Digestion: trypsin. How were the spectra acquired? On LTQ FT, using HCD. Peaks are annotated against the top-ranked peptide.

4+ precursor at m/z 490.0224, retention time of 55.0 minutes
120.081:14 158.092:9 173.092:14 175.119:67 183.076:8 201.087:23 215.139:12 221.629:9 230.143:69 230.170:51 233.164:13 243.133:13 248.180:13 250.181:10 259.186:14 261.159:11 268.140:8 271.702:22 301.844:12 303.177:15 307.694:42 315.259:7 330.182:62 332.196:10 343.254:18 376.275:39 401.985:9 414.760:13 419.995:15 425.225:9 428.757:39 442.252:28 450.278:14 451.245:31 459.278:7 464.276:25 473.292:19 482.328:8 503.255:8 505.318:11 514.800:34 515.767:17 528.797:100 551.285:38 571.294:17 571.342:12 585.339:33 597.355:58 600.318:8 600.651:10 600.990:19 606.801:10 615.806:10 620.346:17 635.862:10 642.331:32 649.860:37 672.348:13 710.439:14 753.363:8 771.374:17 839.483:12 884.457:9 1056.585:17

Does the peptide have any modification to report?
Yes. The peptide carries the following: a TMT 6/10/11-plex tag on the N-terminus.

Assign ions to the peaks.
* 175.119 = y1+ +R
* 459.278 = y3+ +QR
* 230.143 = y3++
* 330.182 = y5++ +AE
* 451.245 = y7++ +LE
* 515.767 = y8++ +E
* 551.285 = y9++ +A
* 615.806 = y10++ +E
* 672.348 = y11++ +L
* 343.254 = b1+ +(+229.16)-I
* 250.181 = b2++ +R
* 307.694 = b3++ +D
* 428.757 = b5++ +LE
* 464.276 = b6++ +A
* 1056.585 = b7+ +E
* 528.797 = b7++
* 585.339 = b8++ +L
* 649.860 = b9++ +E
* 158.092 = y1-NH3+
* 442.252 = y3-NH3+
* 221.629 = y3-NH3++
* 571.294 = y4-NH3+
* 642.331 = y5-NH3+
* 771.374 = y6-NH3+
* 884.457 = y7-NH3+
* 606.801 = y10-H2O++
* 482.328 = b2-NH3+
* 597.355 = b3-NH3+
* 710.439 = b4-NH3+
* 839.483 = b5-NH3+
* 315.259 = a1+
* 173.092 = EA-CO internal
* 183.076 = EA-H2O internal
* 201.087 = EA internal
* 215.139 = LE-CO internal
* 243.133 = LE internal
* 230.170 = tag ion

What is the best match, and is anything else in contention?
(+229.16)-IRDLEAELEAEQRR
Confidence: high, 99%